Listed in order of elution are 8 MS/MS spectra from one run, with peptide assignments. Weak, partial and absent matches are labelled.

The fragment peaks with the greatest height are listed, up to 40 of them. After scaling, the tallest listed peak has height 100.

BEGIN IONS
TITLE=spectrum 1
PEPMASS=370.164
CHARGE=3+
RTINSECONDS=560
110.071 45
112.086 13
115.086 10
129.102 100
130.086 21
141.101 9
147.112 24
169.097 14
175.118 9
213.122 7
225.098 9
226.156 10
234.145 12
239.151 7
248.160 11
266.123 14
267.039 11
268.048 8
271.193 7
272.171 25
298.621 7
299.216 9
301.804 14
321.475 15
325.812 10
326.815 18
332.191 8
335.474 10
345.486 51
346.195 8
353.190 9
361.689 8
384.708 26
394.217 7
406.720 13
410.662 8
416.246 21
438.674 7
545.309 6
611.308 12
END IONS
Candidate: unidentified

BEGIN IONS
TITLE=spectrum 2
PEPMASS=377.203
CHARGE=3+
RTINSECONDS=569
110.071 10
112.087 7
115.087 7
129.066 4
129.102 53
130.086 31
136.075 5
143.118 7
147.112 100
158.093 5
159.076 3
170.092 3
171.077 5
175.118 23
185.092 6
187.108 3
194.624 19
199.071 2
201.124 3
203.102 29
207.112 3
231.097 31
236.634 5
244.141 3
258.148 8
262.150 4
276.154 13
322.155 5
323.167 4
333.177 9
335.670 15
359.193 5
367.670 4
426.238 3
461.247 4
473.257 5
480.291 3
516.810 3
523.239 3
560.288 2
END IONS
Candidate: unknown

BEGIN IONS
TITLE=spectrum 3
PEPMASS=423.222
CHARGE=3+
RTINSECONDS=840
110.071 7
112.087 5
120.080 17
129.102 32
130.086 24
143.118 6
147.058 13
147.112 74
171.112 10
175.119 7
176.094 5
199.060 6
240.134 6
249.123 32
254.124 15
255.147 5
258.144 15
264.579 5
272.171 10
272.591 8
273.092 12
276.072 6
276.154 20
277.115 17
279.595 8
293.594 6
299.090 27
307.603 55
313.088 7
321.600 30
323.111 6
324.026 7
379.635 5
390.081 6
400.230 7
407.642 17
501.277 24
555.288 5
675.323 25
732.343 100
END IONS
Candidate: unknown

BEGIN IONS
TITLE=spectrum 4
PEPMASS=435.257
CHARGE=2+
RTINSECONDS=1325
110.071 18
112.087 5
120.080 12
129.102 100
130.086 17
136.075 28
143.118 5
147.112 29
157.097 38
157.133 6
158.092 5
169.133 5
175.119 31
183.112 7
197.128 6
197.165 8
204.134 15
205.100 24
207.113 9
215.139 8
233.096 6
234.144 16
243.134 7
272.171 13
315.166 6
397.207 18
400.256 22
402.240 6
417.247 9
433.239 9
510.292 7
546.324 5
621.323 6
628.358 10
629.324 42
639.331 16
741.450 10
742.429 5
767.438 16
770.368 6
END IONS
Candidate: unidentified

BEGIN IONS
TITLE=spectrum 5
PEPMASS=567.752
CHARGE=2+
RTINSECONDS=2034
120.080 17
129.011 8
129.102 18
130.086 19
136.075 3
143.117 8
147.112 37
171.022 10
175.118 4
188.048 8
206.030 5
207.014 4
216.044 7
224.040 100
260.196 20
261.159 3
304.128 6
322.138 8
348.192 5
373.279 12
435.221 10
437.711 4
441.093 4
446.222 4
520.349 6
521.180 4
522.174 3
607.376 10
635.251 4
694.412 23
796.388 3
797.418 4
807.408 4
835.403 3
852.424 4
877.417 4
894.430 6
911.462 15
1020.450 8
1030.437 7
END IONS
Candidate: unknown

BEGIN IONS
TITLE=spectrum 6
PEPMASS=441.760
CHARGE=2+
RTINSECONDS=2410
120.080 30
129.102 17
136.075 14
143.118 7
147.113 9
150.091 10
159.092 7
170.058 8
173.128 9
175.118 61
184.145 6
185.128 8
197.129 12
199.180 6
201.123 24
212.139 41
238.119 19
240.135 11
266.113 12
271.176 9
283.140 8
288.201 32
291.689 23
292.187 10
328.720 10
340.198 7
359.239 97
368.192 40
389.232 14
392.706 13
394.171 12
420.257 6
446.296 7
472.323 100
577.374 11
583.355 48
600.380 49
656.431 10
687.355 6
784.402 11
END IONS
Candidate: no confident match

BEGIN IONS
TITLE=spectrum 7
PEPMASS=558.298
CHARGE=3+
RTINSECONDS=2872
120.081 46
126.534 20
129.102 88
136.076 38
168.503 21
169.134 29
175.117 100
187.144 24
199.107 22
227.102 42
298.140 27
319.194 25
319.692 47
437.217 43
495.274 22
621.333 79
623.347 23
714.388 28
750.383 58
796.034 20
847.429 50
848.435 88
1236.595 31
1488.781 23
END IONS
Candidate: no reliable match

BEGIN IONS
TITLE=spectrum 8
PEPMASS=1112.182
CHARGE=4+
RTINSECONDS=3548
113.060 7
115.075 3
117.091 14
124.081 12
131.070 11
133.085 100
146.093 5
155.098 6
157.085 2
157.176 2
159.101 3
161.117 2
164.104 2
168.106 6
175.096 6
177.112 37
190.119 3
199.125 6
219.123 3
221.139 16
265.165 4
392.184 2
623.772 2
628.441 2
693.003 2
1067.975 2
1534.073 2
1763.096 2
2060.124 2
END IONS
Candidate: no reliable match

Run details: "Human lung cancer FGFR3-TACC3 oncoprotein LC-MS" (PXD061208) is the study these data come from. The analysed material came from Homo sapiens. Recorded for this sample: strain: A549; material: cell lysate immunoprecipitate; genotype: FGFR3 overexpression; extract: anti-FLAG immunoprecipitation. Protease used: trypsin. The instrument was Orbitrap Exploris 480, and the fragmentation method was HCD.